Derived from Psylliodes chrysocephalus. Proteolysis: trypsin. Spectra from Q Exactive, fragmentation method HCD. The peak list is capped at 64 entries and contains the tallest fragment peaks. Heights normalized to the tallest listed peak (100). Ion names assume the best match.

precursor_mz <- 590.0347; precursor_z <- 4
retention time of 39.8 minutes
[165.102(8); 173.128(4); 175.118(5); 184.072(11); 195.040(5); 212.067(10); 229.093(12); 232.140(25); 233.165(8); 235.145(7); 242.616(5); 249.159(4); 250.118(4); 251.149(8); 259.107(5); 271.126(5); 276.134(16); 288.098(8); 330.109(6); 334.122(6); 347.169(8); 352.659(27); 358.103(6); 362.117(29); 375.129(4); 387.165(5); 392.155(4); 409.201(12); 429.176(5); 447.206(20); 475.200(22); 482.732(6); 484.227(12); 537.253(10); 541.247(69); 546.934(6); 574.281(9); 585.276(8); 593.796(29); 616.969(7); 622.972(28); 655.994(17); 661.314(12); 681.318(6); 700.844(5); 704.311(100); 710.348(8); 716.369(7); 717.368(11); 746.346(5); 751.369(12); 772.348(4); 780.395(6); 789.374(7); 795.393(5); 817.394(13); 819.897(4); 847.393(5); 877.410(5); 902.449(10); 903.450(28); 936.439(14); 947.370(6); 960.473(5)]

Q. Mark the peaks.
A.
y5: 574.281
y6 +S: 661.314
y7 +Q: 789.374
y8 +F: 936.439
y9^2 +H: 537.253
y10^2 +I: 593.796
y12^2 +VD: 700.844
y13^2 +T: 751.369
y14^2 +H: 819.897
y14^3: 546.934
y15^2 +D: 877.410
y15^3: 585.276
y16^3 +L: 622.972
y17^3 +V: 655.994
y18^3 +Y: 710.348
b2 +NN: 229.093
b3 +Y: 392.155
y7-NH3: 772.348
b2-NH3: 212.067
b3-NH3: 375.129

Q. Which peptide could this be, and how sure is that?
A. NNYVLDHTVDIHFQSPENSK
Estimated confidence: almost certain

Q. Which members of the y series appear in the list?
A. y5, y6, y7, y8, y9, y10, y12, y13, y14, y15, y16, y17 and y18.

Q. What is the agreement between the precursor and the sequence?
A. By calculation the m/z is 590.0344, which means an error of +0.6 ppm.

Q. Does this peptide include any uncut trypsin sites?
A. No missed sites.